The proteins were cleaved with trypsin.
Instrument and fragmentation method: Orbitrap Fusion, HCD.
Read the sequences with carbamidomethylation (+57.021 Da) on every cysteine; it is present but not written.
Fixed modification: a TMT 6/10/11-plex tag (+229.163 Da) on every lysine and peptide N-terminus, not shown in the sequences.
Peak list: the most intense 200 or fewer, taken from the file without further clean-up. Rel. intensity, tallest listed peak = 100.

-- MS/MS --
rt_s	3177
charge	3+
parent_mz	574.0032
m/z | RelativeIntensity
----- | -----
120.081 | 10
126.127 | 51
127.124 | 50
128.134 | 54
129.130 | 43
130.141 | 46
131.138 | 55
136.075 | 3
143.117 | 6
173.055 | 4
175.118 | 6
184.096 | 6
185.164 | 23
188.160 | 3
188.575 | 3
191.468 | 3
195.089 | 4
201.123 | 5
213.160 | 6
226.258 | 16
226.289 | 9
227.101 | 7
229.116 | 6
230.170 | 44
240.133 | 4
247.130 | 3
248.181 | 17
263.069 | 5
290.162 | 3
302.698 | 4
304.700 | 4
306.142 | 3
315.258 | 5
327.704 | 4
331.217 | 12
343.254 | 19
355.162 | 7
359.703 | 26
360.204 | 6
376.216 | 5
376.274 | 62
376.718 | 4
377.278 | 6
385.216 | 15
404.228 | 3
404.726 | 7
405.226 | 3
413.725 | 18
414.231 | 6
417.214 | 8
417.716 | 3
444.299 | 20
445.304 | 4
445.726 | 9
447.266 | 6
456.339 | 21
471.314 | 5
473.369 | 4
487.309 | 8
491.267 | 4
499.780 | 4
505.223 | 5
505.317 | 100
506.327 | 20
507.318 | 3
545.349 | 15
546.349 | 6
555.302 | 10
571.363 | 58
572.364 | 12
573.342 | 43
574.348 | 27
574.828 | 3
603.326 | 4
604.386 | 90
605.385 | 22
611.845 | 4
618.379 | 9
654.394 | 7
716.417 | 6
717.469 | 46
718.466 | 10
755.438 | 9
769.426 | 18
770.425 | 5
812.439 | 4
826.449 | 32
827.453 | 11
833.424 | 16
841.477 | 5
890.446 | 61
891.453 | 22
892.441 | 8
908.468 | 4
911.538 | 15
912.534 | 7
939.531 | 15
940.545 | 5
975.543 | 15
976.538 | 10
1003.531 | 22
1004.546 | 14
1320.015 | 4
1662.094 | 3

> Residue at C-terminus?
It is lysine (K).

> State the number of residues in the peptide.
It has 11 residues.

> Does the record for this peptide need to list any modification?
Yes, it carries oxidation on M4.

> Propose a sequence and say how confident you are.
LLDM(+15.99)DGIIVEK [99%]

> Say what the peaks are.
376.274 is y1; 505.317 is y2; 604.386 is y3; 302.698 is y3^2; 717.469 is y4; 343.254 is b1; 456.339 is b2; 571.363 is b3; 833.424 is b5; 890.446 is b6; 1003.531 is b7; 487.309 is y2-H2O; 769.426 is b5-CH4SO; 826.449 is b6-CH4SO; 939.531 is b7-CH4SO; 315.258 is a1; 975.543 is a7; 173.055 is int(DG); 185.164 is int(IV-CO); 201.123 is int(LD-CO); 213.160 is int(IV); 229.116 is int(LD); 263.069 is int(DM(+15.99)); 230.170 is cleaved tag; 126.127 is reporter ion; 127.124 is reporter ion; 128.134 is reporter ion; 129.130 is reporter ion; 130.141 is reporter ion; 131.138 is reporter ion; 377.278 is y1 13C; 572.364 is b3 13C; 605.385 is y3 13C; 718.466 is y4 13C; 770.425 is b5-CH4SO 13C; 827.453 is b6-CH4SO 13C; 891.453 is b6 13C; 976.538 is a7 13C

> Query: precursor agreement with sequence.
Calculated m/z: 574.0037; error: -0.9 ppm.

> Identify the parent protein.
Eukaryotic translation initiation factor 3 subunit A (EIF3A, Q14152), residues 341 to 351.